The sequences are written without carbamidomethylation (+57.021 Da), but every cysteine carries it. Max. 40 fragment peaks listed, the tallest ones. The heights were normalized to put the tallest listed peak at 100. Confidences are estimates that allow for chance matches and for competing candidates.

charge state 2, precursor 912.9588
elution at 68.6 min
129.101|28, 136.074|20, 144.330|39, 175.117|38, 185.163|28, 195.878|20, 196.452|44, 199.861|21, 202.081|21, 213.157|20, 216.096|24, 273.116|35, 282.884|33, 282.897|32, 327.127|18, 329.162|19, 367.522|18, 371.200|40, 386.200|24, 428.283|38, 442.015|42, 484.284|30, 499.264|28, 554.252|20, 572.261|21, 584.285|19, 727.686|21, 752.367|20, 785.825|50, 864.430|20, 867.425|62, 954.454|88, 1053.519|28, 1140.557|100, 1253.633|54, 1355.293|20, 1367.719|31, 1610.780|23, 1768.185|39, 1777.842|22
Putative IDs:
1) SQGADLLSVSGPNDLHSK 0.99
PTMs: none
Elemental formula: C76H125N23O29
Calculated monoisotopic mass: 1823.9014 Da
Precursor mass error: +0.9 ppm
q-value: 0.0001
Protein: Lymphocyte antigen 75 (LY75, A0A671XYD7)
Location: 241-258
Protein's organism: Sparus aurata
Residues the ladder does not order: S1-Q2, A4-L6, G11-D14, H16-K18
Assigned peaks: {"y1-H2O": 129.10, "b2": 216.10, "b3": 273.12, "b4-NH3": 327.13, "y3": 371.20, "y4": 484.28, "b6-H2O": 554.25, "b6": 572.26, "y8": 867.43, "y9": 954.45, "y10": 1053.52, "y11": 1140.56, "y12": 1253.63}

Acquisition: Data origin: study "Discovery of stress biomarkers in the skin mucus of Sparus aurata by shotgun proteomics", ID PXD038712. Source organism: Sparus aurata. Sample conditions: material: skin mucus; treatment: hypoxia. Protein cleavage by trypsin. Note that the instrument was Q Exactive.